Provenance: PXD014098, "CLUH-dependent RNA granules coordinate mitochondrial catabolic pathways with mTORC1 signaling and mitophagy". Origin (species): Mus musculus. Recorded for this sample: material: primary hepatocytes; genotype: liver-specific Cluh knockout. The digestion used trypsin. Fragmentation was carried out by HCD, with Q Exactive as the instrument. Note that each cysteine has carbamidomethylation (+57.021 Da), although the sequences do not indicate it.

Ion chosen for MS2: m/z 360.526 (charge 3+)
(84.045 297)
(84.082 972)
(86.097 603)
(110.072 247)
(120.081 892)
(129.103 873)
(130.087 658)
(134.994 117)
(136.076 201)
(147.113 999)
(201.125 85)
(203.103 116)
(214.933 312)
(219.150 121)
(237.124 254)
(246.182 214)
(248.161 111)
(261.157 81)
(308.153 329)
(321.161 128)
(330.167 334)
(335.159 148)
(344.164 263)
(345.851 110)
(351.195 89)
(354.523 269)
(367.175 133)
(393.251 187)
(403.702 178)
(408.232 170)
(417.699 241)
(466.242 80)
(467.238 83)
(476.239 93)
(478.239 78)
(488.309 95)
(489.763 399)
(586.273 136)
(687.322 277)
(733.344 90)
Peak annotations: 147.113 (y1+ +K), 246.182 (y2+ +V), 393.251 (y3+ +F), 408.232 (y6++ +REH), 489.763 (y7++ +Y), 687.322 (b5+), 344.164 (b5++), 417.699 (b6++ +F), 467.238 (b7++ +V), 129.103 (y1-H2O+), 130.087 (y1-NH3+), 335.159 (b5-H2O++), 237.124 (a2+), 354.523 (prec-H2O+++), 586.273 (internal YREH), 84.045 (immonium E-H2O), 84.082 (immonium K-NH3), 110.072 (immonium H), 120.081 (immonium F), 136.076 (immonium Y)
Suggested sequence: TYREHFVK
Certainty: near certain, 99%
Monoisotopic mass: 1078.5560 Da
Bonds covered: 5 of 7